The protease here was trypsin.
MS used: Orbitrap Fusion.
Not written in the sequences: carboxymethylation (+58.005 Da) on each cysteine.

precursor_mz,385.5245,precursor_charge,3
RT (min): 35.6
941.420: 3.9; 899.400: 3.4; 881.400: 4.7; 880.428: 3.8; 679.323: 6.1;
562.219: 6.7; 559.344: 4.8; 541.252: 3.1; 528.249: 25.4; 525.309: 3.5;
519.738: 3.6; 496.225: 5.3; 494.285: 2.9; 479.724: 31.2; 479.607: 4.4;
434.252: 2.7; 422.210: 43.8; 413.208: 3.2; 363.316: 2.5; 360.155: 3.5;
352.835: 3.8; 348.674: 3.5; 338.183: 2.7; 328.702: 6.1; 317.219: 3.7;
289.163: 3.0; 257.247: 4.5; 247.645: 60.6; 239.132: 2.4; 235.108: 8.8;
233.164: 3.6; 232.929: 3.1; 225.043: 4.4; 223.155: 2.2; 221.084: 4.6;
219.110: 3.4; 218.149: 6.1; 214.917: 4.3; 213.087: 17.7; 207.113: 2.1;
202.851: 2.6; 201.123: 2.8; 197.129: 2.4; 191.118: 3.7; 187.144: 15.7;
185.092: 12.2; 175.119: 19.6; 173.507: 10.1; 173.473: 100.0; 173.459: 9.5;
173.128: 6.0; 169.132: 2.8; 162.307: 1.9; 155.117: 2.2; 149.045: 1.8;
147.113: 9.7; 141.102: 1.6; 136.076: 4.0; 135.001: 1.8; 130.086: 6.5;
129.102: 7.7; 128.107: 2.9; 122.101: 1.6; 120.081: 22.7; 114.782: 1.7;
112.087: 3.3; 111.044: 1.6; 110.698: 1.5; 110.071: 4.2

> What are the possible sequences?
- VPDFSDYRR, 99%

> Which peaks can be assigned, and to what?
175.119  y1
494.285  y3
247.645  y3^2+
348.674  y5^2+
422.210  y6^2+
479.724  y7^2+
528.249  y8^2+
197.129  b2
239.132  y3-NH3^2+
679.323  y5-NH3
413.208  y6-H2O^2+
941.420  y7-NH3
519.738  y8-NH3^2+
169.132  a2
185.092  internal PD-CO
207.113  internal FS-CO
213.087  internal PD
235.108  internal FS
360.155  internal PDF
562.219  internal PDFSD
112.087  R-NH3 immonium
120.081  F immonium
136.076  Y immonium

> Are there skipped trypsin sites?
Total missed: 1 (after R8).

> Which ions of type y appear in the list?
y1, y3, y5, y6, y7 and y8.